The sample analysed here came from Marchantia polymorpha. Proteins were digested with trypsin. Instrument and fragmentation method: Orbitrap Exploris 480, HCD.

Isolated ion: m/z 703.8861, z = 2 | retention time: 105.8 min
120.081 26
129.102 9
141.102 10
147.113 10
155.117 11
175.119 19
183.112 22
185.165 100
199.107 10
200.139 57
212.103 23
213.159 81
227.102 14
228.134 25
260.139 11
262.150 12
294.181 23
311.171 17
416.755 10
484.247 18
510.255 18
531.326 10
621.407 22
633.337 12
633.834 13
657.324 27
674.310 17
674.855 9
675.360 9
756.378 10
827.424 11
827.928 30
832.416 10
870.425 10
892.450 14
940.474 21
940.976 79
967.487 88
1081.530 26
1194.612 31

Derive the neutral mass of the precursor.
Neutral mass = 2 × (m/z − 1.00728) = 1405.758 Da.

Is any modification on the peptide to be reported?
The answer is no.

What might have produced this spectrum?
IVLNPNVFTDFK
How sure: 99%
Runners-up: none found

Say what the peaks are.
y1 147.113
y2 294.181
y4 510.255
y5 657.324
y8 967.487
y8(2+) 484.247
y9 1081.530
y10 1194.612
b2 213.159
y1-18 129.102
a2 185.165
int(LN-28) 200.139
int(NP) 212.103
int(LN) 228.134
int(PNV) 311.171
int(PNVFTD) 674.310
immonium F 120.081

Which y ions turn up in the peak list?
y1, y2, y4, y5, y8, y9 and y10.

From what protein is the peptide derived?
Clu domain-containing protein (Mp_6g08800, A0AAF6BQ08), residues 768 to 779.